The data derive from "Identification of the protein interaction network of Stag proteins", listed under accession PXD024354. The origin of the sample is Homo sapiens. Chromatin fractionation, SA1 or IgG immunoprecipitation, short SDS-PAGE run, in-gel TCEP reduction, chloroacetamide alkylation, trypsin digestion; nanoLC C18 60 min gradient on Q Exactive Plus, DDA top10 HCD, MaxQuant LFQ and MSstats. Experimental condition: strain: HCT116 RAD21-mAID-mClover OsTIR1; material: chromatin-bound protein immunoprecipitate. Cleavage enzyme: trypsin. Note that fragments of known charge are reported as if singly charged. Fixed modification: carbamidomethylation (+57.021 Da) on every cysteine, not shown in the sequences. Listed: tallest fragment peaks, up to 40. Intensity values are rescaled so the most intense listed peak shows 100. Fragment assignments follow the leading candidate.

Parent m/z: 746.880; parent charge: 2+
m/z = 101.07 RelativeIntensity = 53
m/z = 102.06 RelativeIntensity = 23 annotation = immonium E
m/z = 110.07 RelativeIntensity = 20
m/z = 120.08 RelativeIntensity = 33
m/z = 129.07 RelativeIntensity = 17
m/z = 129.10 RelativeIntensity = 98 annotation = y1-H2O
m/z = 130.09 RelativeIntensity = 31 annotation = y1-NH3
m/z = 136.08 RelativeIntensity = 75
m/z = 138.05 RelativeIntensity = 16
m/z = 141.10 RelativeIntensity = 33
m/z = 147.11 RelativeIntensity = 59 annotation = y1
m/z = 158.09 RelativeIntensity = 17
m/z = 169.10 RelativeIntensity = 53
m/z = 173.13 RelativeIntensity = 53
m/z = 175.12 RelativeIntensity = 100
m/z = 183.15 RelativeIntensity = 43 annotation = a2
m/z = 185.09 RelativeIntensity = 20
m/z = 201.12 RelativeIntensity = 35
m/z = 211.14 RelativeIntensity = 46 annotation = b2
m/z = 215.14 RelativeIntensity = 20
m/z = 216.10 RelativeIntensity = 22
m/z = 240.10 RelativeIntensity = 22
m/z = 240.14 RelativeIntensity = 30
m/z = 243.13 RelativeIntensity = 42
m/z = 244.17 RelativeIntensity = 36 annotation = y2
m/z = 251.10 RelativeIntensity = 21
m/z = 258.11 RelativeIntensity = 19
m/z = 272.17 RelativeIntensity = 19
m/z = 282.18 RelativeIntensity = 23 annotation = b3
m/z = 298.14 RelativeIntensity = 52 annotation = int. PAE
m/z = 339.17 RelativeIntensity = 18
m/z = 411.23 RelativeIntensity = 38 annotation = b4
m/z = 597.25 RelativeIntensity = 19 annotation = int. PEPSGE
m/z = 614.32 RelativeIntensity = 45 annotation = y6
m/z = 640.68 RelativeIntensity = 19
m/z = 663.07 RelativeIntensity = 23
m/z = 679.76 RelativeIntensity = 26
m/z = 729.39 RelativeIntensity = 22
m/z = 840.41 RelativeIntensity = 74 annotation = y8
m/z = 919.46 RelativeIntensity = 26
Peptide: LPAELEPEPSGEPK
ID confidence: 99%
Mods: none
Calculated monoisotopic mass: 1491.7457 Da
Share of listed intensity explained: 41%
Bond coverage: 7 of 13
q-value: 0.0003
Measured neutral mass: 1491.745 Da